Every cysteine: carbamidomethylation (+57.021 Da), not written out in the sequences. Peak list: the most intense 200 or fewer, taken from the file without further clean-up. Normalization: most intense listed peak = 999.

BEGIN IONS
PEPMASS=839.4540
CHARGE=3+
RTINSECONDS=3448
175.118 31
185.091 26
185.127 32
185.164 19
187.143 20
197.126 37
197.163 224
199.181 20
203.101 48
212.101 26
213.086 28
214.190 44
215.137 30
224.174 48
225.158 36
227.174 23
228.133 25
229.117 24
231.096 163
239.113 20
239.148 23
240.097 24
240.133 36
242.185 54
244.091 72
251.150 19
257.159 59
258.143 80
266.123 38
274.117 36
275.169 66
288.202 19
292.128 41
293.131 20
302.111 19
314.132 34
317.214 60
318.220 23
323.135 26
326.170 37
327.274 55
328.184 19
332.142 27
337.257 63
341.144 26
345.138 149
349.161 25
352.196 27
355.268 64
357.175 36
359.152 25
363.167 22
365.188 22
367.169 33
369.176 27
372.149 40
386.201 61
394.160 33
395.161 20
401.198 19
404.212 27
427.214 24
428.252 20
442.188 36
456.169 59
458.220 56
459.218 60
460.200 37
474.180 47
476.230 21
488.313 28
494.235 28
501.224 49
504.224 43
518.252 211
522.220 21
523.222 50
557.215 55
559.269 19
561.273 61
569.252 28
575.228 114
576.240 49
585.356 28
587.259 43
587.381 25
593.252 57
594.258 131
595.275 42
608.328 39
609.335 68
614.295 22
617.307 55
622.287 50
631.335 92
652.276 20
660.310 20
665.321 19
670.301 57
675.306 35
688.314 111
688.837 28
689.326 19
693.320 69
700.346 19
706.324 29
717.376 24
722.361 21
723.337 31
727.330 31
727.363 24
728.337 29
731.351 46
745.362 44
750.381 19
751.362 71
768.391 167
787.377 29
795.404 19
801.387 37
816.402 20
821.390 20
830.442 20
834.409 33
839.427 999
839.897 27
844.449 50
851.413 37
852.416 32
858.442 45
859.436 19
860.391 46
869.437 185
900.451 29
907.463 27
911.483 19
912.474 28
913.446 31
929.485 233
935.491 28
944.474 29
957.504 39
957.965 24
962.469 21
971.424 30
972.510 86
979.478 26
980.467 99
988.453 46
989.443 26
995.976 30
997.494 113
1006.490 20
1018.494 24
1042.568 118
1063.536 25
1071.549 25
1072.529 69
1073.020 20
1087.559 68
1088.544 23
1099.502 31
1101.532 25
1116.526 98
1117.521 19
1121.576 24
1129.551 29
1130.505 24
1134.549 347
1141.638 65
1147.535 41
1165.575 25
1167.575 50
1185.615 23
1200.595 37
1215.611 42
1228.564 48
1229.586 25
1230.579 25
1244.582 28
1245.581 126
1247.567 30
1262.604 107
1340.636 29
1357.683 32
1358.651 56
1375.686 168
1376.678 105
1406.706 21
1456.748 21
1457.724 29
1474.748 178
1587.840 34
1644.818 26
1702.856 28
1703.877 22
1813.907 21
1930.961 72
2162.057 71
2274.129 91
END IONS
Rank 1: KIITETQDIVLQHQTHINEQK (prob. 0.99)
Elemental formula: C109H182N32O36
Calculated monoisotopic mass: 2515.3395 Da
Precursor error: +0.3 ppm
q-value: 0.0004
Source protein: Uncharacterized protein (g.14810, A0A1B6EMM2)
Protein positions: 18-38
Cleavage: one end was not made by the enzyme
Explained peaks:
- int(IT-CO), 187.143
- int(IT-H2O), 197.126
- int(TE-CO), 203.101
- int(TE-H2O), 213.086
- a2, 214.190
- int(IT), 215.137
- b2-H2O, 224.174
- b2-NH3, 225.158
- int(II), 227.174
- int(IN), 228.133
- int(DI), 229.117
- int(TE), 231.096
- int(TH), 239.113
- b2, 242.185
- int(QD), 244.091
- int(HI), 251.150
- y2-H2O, 257.159
- y2-NH3, 258.143
- int(QH), 266.123
- y2, 275.169
- int(TET-H2O), 314.132
- a3, 327.274
- int(DIV), 328.184
- int(TET), 332.142
- b3-H2O, 337.257
- int(ETQ-H2O), 341.144
- int(TQD), 345.138
- int(THI), 352.196
- b3, 355.268
- int(QDI), 357.175
- int(ETQ), 359.152
- int(HIN), 365.188
- int(HQT), 367.169
- int(NEQ), 372.149
- y3-H2O, 386.201
- y3, 404.212
- int(TQDI), 458.220
- int(TETQ), 460.200
- int(ETQD), 474.180
- y4-NH3, 501.224
- int(HQTH), 504.224
- y4, 518.252
- y9-NH3(2+), 559.269
- b5, 585.356
- y5-NH3, 614.295
- y5, 631.335
- y6-H2O, 750.381
- y6-NH3, 751.362
- y6, 768.391
- y7-H2O, 851.413
- y7-H2O 13C, 852.416
- y7, 869.437
- y15-NH3(2+), 907.463
- b8-H2O, 911.483
- b8-NH3, 912.474
- b8, 929.485
- y16-NH3(2+), 957.965
- y8-H2O, 979.478
- y8-NH3, 980.467
- y8, 997.494
- b9, 1042.568
- y18-H2O(2+), 1072.529
- y9-H2O, 1116.526
- y9-H2O 13C, 1117.521
- b19(2+), 1121.576
- y19-NH3(2+), 1129.551
- y9, 1134.549
- b10, 1141.638
- b20(2+), 1185.615
- y10-H2O, 1244.582
- y10-NH3, 1245.581
- y10, 1262.604
- y11-H2O, 1357.683
- y11-NH3, 1358.651
- y11, 1375.686
- y11 13C, 1376.678
- y12-H2O, 1456.748
- y12-NH3, 1457.724
- y12, 1474.748
- y13, 1587.840
- y14, 1702.856
- y15-NH3, 1813.907
- y18, 2162.057

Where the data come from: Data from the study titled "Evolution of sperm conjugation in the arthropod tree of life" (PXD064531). The sample: organism: Cuerna striata; material: spermatostyles (pooled from several males); extract: SDS-PAGE gel slice, in-gel tryptic digest; fraction: gel slice 3. Proteins were digested with trypsin. The instrument used was Orbitrap Fusion Lumos.